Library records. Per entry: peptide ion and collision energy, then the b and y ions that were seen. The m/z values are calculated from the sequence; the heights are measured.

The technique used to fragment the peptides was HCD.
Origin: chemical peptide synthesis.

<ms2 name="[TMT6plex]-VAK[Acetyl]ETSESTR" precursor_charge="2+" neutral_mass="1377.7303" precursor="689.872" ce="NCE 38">
<x>175.119 1050.506 329.239 699.424 570.381 363.199 1016.546 400.276 979.469 680.321 809.364 800.472 400.739 887.504</x>
<abundance>100.0 100.0 81.0 69.0 51.0 49.0 42.0 38.0 36.0 35.0 24.0 23.0 22.0 19.0</abundance>
<annotation>"y1" "y9" "b1" "b4" "b3" "y3" "b7" "b2" "y8" "y6" "y7" "b5" "b5^2" "b6"</annotation>
</ms2>

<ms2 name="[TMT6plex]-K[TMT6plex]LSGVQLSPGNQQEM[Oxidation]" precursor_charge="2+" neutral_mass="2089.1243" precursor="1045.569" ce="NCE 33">
<x>1271.809 819.330 1071.693 1184.777 636.408 587.428 943.634 592.892 834.496 700.512 166.053 770.467 844.566 898.525 963.046 787.544 906.362 295.096 423.154 713.445 1539.926 551.213 1425.883 665.256 684.934 722.277 1667.984</x>
<abundance>100.0 70.0 67.0 63.0 60.0 42.0 39.0 27.0 27.0 22.0 21.0 18.0 18.0 18.0 16.0 15.0 14.0 13.0 12.0 7.0 7.0 5.0 5.0 2.0 2.0 2.0 2.0</abundance>
<annotation>"b8" "y7" "b6" "b7" "b8^2" "b1" "b5" "b7^2" "b12^2" "b2" "y1" "b11^2" "b4" "b13^2" "b14^2" "b3" "y8" "y2" "y3" "b10^2" "b11" "y4" "b10" "y5" "b9^2" "y6" "b12"</annotation>
</ms2>

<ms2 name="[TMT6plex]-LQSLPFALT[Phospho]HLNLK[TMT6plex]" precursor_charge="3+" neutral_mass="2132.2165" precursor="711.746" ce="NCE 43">
<x>671.429 558.345 603.403 376.276 716.487 489.360 471.313 915.550 343.254 986.587 853.546 427.276 768.482 1099.671</x>
<abundance>100.0 69.0 64.0 54.0 42.0 28.0 27.0 25.0 23.0 22.0 9.0 7.0 5.0 4.0</abundance>
<annotation>"b4" "b3" "y3" "y1" "y4" "y2" "b2" "b6" "b1" "b7" "y5" "y5^2" "b5" "b8"</annotation>
</ms2>

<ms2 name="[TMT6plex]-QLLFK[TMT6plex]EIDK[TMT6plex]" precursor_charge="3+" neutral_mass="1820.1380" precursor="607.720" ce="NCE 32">
<x>376.276 723.442 732.466 609.387 619.381 358.229 675.924 471.313 584.397 604.387 665.929 544.865 491.303 545.847 731.465 120.081</x>
<abundance>100.0 96.0 75.0 61.0 48.0 46.0 39.0 31.0 29.0 28.0 26.0 25.0 22.0 21.0 8.0 5.0</abundance>
<annotation>"y1" "b8^2" "y8^2" "b6^2" "y6^2" "b1" "y7^2" "b2" "b3" "y3" "b7^2" "b5^2" "y2" "y5^2" "b4" "F immonium"</annotation>
</ms2>

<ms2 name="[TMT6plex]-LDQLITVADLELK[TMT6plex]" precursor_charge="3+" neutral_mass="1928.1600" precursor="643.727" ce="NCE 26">
<x>376.276 489.360 618.402 812.508 846.513 1198.688 699.424 913.556 917.551 731.486 1012.624 1083.661</x>
<abundance>100.0 100.0 92.3 61.5 38.5 38.5 30.8 30.8 30.8 23.1 23.1 15.4</abundance>
<annotation>"y1" "y2" "y3" "b5" "y5" "b9" "b4" "b6" "y6" "y4" "b7" "b8"</annotation>
</ms2>

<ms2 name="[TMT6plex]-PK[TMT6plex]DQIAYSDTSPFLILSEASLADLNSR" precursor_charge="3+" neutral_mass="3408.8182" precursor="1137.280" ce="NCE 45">
<x>400.258 489.278 556.347 738.909 464.287 799.508 520.829 175.119 927.566 637.879 1162.570 946.495 1275.654 1040.651 1111.688 789.432 681.395 262.151 604.305 1476.810 684.481 832.948 875.458 1388.738 1274.751 376.194 675.342 788.426 1075.538 824.949 342.744</x>
<abundance>100.0 82.0 64.0 60.0 57.0 46.0 41.0 29.0 28.0 24.0 23.0 22.0 21.0 19.0 18.0 15.0 12.0 11.0 11.0 10.0 9.0 9.0 9.0 9.0 8.0 7.0 7.0 7.0 7.0 5.0 4.0</abundance>
<annotation>"b3^2" "y4" "b6^2" "b9^2" "b4^2" "b3" "b5^2" "y1" "b4" "b7^2" "y11" "y9" "y12" "b5" "b6" "b10^2" "b8^2" "y2" "y5" "b9" "b2" "b11^2" "y8" "y13" "b7" "y3" "y6" "y7" "y10" "y15^2" "b2^2"</annotation>
</ms2>

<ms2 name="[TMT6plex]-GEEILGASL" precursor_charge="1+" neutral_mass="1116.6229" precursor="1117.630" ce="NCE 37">
<x>545.277 658.361 828.466 416.234 771.445 899.504 287.192 986.536 219.134</x>
<abundance>100.0 44.0 25.0 24.0 19.0 7.0 6.0 3.0 2.0</abundance>
<annotation>"b3" "b4" "b6" "b2" "b5" "b7" "b1" "b8" "y2"</annotation>
</ms2>

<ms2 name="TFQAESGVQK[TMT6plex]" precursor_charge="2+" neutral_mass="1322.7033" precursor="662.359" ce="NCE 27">
<x>504.334 747.456 660.424 947.536 876.499 376.276 377.182 538.301 448.219 603.403 249.123 577.262 1075.594 820.384 664.294 721.315 611.835 374.232</x>
<abundance>100.0 100.0 75.0 58.0 53.0 48.0 42.0 31.0 30.0 25.0 22.0 15.0 10.0 9.0 8.0 5.0 3.0 2.0</abundance>
<annotation>"y2" "y5" "y4" "y7" "y6" "y1" "b3" "y8^2" "b4" "y3" "b2" "b5" "y8" "b8" "b6" "b7" "y9^2" "y5^2"</annotation>
</ms2>

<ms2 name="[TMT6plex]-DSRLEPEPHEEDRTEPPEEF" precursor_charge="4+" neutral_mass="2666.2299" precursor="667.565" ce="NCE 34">
<x>528.780 683.994 166.086 791.710 415.732 716.345 345.197 834.724 577.306 710.357 645.836 618.277 748.696 294.669 832.392 464.258 607.297 774.878 430.893 1056.552 295.129 473.907 521.224 640.980 1025.487 351.211 516.921 555.264 830.457 1187.061 588.330 1004.468 1377.580</x>
<abundance>100.0 76.0 73.0 61.0 40.0 37.0 30.0 20.0 18.0 13.0 12.0 11.0 9.0 8.0 8.0 7.0 6.0 6.0 5.0 5.0 4.0 4.0 4.0 4.0 4.0 3.0 3.0 3.0 3.0 2.0 1.0 1.0 1.0</abundance>
<annotation>"b7^2" "b15^3" "y1" "b18^3" "b5^2" "b16^3" "b1" "b19^3" "b8^2" "b10^2" "b9^2" "y5" "b17^3" "b3^2" "b12^2" "b6^2" "b13^3" "b11^2" "b9^3" "b7" "y2" "b10^3" "y4" "b14^3" "b15^2" "b4^2" "b11^3" "b12^3" "b5" "b18^2" "b3" "y8" "y11"</annotation>
</ms2>

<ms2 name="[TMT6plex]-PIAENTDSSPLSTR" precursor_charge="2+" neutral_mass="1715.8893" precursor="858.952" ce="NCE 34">
<x>747.400 440.307 970.504 175.119 511.344 640.387 573.336 1277.597 1077.517 754.430 1144.568 1206.560 363.199 660.367 862.427 1057.536 276.167 855.477 963.474 327.223 1390.681 1354.705 476.283</x>
<abundance>100.0 57.0 47.0 31.0 31.0 29.0 18.0 16.0 15.0 13.0 13.0 10.0 8.0 8.0 7.0 7.0 6.0 6.0 6.0 4.0 3.0 2.0 1.0</abundance>
<annotation>"y7" "b2" "b7" "y1" "b3" "b4" "y5" "y12" "y10" "b5" "b9" "y11" "y3" "y6" "y8" "b8" "y2" "b6" "y9" "b1" "y13" "b11" "y4"</annotation>
</ms2>